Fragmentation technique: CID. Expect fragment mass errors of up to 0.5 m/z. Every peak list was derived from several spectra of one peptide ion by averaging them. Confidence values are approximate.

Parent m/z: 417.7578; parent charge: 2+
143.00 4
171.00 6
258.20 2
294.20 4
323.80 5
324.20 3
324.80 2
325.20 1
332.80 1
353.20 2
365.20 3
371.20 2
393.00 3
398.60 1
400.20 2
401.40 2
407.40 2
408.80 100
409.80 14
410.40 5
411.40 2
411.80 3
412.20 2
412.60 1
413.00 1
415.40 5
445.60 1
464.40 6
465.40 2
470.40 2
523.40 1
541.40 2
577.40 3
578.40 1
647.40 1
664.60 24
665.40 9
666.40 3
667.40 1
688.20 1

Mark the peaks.
294.20 is y2; 365.20 is y3; 464.40 is y4; 577.40 is y5; 664.60 is y6; 171.00 is b2; 258.20 is b3; 371.20 is b4; 353.20 is b4-H2O; 143.00 is a2; 408.80 is p-H2O^2; 465.40 is y4 iso1; 665.40 is y6 iso1

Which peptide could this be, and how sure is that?
GLSIVAFK
Estimated confidence: 0.99

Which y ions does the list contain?
y2, y3, y4, y5 and y6.

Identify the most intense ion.
For m/z 408.80, the assignment is p-H2O^2: the whole peptide after loss of water.